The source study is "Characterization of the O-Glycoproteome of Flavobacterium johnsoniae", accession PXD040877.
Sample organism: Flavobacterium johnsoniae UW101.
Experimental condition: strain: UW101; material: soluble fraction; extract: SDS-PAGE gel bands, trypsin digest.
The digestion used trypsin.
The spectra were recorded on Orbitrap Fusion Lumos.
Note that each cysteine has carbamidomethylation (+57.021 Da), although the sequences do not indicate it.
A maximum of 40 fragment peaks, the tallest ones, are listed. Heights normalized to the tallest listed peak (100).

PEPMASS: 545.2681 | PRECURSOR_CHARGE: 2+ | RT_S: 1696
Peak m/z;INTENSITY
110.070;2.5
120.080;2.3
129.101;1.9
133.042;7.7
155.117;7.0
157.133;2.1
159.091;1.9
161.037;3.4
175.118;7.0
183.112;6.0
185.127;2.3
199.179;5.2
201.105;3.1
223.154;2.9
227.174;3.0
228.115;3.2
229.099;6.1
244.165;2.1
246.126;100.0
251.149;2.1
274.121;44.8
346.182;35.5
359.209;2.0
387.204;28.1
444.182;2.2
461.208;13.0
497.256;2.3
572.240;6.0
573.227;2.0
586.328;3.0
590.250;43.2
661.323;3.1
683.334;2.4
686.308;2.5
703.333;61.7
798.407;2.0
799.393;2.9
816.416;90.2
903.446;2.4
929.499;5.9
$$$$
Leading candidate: CLLIEDGNR
ID confidence: firm
Lower-ranked matches: nothing close
Modified residues: only the fixed ones
Elemental formula: C44H76N14O16S
Calculated monoisotopic mass: 1088.5284 Da
Error: -6.2 ppm
Share of listed intensity explained: 88%
Bonds covered: 7 of 8
Protein match: Beta-lactamase domain protein (Fjoh_1187, A5FKP4)
Organism: Flavobacterium johnsoniae
Neutral mass: 1088.522 Da
Residues whose order the peaks leave open: G7-N8
Ions assigned: a1 (133.042), y1 (175.118), int. LL-CO (199.179), int. LL (227.174), a2 (246.126), b2 (274.121), y3 (346.182), a3 (359.209), b3 (387.204), y4-NH3 (444.182), y4 (461.208), y5-H2O (572.240), y5-NH3 (573.227), y5 (590.250), y6-NH3 (686.308), y6 (703.333), y7-H2O (798.407), y7-NH3 (799.393), y7 (816.416), y8 (929.499)